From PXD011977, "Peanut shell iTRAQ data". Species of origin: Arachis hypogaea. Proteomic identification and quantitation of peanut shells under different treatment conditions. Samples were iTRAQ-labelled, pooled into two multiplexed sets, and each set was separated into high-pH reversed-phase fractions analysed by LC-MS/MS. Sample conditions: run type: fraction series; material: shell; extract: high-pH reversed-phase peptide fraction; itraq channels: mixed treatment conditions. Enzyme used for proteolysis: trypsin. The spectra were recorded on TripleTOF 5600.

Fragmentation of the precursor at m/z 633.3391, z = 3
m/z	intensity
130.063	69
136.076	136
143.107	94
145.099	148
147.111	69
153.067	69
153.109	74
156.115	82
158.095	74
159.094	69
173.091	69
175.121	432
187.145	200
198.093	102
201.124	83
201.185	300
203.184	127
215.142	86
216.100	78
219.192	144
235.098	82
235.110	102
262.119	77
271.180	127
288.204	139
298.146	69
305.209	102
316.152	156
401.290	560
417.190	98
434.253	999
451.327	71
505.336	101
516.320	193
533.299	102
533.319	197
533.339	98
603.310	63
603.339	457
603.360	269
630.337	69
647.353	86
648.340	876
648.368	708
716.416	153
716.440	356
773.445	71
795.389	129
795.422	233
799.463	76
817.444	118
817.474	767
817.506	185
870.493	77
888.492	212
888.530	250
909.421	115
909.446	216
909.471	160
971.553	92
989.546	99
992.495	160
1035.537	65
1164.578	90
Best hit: (+304.21)-EVDFNTATLSDILR
Assignment confidence: near certain, 99%
Modified residues: an iTRAQ 8-plex tag on the N-terminus
Formula: C76[13C]7H136N21[15N]O28
Calculated mass: 1897.0100 Da
Intensity explained: 63%
Bond coverage: 13 of 13
Precursor neutral mass: 1896.995 Da
Identified fragments:
ion	m/z
int TA-CO	145.099
y1-NH3	158.095
int TA	173.091
y1	175.121
int TL-CO	187.145
int LS	201.124
int TL	215.142
int NT	216.100
int FN	262.119
y2-NH3	271.180
y2	288.204
int LSD	316.152
y3	401.290
b1	434.253
a2	505.336
y4	516.320
b2	533.319
y5	603.339
b3-H2O	630.337
b3	648.340
y6	716.440
b4	795.422
y7-H2O	799.463
y7	817.474
y8-H2O	870.493
y8	888.530
b5	909.471
y9-H2O	971.553
y9	989.546
b6-H2O	992.495
b8-H2O	1164.578